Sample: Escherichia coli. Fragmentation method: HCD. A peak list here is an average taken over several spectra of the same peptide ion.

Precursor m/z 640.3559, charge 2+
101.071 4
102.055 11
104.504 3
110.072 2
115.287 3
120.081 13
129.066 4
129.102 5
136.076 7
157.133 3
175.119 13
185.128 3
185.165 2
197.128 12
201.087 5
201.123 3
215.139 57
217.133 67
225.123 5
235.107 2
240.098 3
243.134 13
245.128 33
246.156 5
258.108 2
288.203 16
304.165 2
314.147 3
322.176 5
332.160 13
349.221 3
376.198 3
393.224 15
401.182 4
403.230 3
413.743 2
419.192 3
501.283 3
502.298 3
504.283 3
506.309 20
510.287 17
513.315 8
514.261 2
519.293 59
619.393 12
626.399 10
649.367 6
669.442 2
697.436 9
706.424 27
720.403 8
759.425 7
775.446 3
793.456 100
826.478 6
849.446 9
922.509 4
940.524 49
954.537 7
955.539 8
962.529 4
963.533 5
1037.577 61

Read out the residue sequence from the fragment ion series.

From precursor m/z 640.3559 and charge 2+, the neutral mass comes to 1278.697 Da.

y ladder from the C-terminus, baseline water + proton = 19.018:
y1 175.119: +156.101 = R
y2 246.156: +71.037 = A
y3 393.224: +147.068 = F
y4 506.309: +113.085 = L/I
y5 619.393: +113.084 = L/I
y6 706.424: +87.031 = S
y7 793.456: +87.032 = S
y8 940.524: +147.068 = F
y9 1037.577: +97.053 = P
The gap from the last y ion to the whole peptide (MH+) is 242.13, which corresponds to a gap (could be E + L/I, or K + N, in either order)

From these steps alone: <gap 242.13>PFSSLLFAR. Any L could be I.

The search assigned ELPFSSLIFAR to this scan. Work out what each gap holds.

242.13: EL, 242.127 by calculation
Its calculated mass is 1278.697 Da, and the precursor gives 1278.697.

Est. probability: 99%
Matched peaks:
m/z 793.456: y7
m/z 217.133: PF-CO internal
m/z 1037.577: y9
m/z 519.293: y9^2
m/z 215.139: a2
m/z 940.524: y8
m/z 245.128: PF internal
m/z 706.424: y6
m/z 506.309: y4
m/z 510.287: y9-H2O^2
m/z 393.224: y3
m/z 175.119: y1
m/z 332.160: PFS internal
m/z 120.081: F immonium
m/z 243.134: b2
m/z 619.393: y5
m/z 102.055: a1
m/z 225.123: b2-H2O
m/z 246.156: y2
m/z 322.176: b3-H2O
m/z 922.509: y8-H2O
m/z 201.123: SL internal
m/z 775.446: y7-H2O
m/z 419.192: PFSS internal
m/z 314.147: PFS-H2O internal
m/z 376.198: y3-NH3
m/z 235.107: FS internal